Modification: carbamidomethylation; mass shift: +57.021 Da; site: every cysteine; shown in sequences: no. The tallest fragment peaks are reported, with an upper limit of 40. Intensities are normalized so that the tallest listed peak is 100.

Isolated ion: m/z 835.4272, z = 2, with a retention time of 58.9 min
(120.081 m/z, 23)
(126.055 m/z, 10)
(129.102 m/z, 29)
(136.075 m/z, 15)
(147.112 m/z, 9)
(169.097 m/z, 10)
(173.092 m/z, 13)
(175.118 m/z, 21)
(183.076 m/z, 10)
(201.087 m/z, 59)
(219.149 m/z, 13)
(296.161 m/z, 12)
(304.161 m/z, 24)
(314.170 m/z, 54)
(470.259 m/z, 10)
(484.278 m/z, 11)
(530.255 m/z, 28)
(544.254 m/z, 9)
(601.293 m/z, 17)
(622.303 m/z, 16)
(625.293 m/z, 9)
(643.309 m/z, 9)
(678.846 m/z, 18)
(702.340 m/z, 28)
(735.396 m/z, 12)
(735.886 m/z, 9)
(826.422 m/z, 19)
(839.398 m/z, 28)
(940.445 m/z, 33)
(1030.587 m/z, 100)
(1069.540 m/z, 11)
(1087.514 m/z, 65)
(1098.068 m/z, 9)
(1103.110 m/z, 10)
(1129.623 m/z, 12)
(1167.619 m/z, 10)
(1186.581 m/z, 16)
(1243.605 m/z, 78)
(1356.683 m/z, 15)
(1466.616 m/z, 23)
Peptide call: EALIGVFTHTAPEER
Confidence: firm
Share of listed intensity explained: 67%
Backbone bonds with an ion: 12 of 14
Peak assignments:
(120.081 m/z, 23) "imm(F)"
(126.055 m/z, 10) "unknown"
(129.102 m/z, 29) "unknown"
(136.075 m/z, 15) "unknown"
(147.112 m/z, 9) "unknown"
(169.097 m/z, 10) "int AP"
(173.092 m/z, 13) "a2"
(175.118 m/z, 21) "y1"
(183.076 m/z, 10) "b2-H2O"
(201.087 m/z, 59) "b2"
(219.149 m/z, 13) "unknown"
(296.161 m/z, 12) "b3-H2O"
(304.161 m/z, 24) "y2"
(314.170 m/z, 54) "b3"
(470.259 m/z, 10) "unknown"
(484.278 m/z, 11) "b5"
(530.255 m/z, 28) "y4"
(544.254 m/z, 9) "unknown"
(601.293 m/z, 17) "y5"
(622.303 m/z, 16) "y11++"
(625.293 m/z, 9) "unknown"
(643.309 m/z, 9) "unknown"
(678.846 m/z, 18) "y12++"
(702.340 m/z, 28) "y6"
(735.396 m/z, 12) "y13++"
(735.886 m/z, 9) "unknown"
(826.422 m/z, 19) "prec-H2O++"
(839.398 m/z, 28) "y7"
(940.445 m/z, 33) "y8"
(1030.587 m/z, 100) "unknown"
(1069.540 m/z, 11) "unknown"
(1087.514 m/z, 65) "y9"
(1098.068 m/z, 9) "unknown"
(1103.110 m/z, 10) "unknown"
(1129.623 m/z, 12) "unknown"
(1167.619 m/z, 10) "unknown"
(1186.581 m/z, 16) "y10"
(1243.605 m/z, 78) "y11"
(1356.683 m/z, 15) "y12"
(1466.616 m/z, 23) "unknown"

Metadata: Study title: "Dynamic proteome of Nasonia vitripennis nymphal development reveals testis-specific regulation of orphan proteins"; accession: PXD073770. Source species: Nasonia vitripennis. Protein cleavage by trypsin. Measured on Q Exactive HF.